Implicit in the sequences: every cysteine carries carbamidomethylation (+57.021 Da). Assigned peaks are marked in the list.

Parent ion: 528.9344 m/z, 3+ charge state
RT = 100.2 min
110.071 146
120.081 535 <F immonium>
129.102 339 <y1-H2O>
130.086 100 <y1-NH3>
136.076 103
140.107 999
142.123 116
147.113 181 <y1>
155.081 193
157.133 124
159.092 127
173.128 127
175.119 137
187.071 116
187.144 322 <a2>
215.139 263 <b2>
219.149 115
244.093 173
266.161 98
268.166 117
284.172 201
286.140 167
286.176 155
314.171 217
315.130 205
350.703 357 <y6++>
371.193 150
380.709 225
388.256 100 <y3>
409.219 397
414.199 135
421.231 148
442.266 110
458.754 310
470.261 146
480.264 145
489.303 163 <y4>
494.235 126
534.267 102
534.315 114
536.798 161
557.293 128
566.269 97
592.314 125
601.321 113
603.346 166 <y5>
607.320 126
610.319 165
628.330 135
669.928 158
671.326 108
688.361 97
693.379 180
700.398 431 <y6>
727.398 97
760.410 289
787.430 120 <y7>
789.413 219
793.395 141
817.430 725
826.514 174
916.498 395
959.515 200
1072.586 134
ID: LTFDSSFSPNTGK[Propionyl]K
Conf.: probable, 90%
PTMs: propionylation on K13; Chemical formula: C71H109N17O24; Cleavages seen: 7 of 13; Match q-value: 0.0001; From protein: Non-selective voltage-gated ion channel VDAC1 (VDAC1, P21796); Species: Homo sapiens; Neutral mass: 1583.781 Da

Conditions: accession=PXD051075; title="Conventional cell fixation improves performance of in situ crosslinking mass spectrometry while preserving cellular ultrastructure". Organisms in this study: Escherichia coli and Homo sapiens. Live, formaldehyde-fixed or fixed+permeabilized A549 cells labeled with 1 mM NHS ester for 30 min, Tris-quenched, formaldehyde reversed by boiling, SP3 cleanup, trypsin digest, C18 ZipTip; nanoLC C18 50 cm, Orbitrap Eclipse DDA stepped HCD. Recorded for this sample: strain: A549; material: cells; treatment: 4% formaldehyde fixation; dose: 1 mM labeling reagent; time: 30 min labeling; medium: Ham's F-12K with 10% FBS. Digested with trypsin. Acquisition details: instrument Orbitrap Eclipse, fragmentation HCD.